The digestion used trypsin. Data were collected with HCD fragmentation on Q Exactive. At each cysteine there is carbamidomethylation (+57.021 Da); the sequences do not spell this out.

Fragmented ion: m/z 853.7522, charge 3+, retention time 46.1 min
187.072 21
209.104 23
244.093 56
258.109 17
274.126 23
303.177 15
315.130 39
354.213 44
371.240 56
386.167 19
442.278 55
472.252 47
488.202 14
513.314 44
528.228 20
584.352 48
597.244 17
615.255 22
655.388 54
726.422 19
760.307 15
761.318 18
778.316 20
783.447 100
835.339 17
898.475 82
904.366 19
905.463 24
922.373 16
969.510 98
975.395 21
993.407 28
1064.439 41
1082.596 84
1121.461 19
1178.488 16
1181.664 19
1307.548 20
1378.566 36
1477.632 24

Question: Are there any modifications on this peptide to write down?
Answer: No, none.

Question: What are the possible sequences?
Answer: HATSMSYGSAAGGEAVIADGAAAAAPVR - confident, 99%

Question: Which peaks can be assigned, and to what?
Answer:
int GE: 187.072
b2+: 209.104
int GGE: 244.093
int GEA: 258.109
int AGGE: 315.130
y3-NH3+: 354.213
y3+: 371.240
y4+: 442.278
b10-H2O++: 488.202
y5+: 513.314
b5+: 528.228
y6+: 584.352
b6-H2O+: 597.244
b6+: 615.255
y7+: 655.388
y8+: 726.422
b7-H2O+: 760.307
b7+: 778.316
y9+: 783.447
b8+: 835.339
y10+: 898.475
b9-H2O+: 904.366
b9+: 922.373
y11+: 969.510
b10-H2O+: 975.395
b10+: 993.407
b11+: 1064.439
y12+: 1082.596
b12+: 1121.461
b13+: 1178.488
y13+: 1181.664
b15+: 1378.566
b16+: 1477.632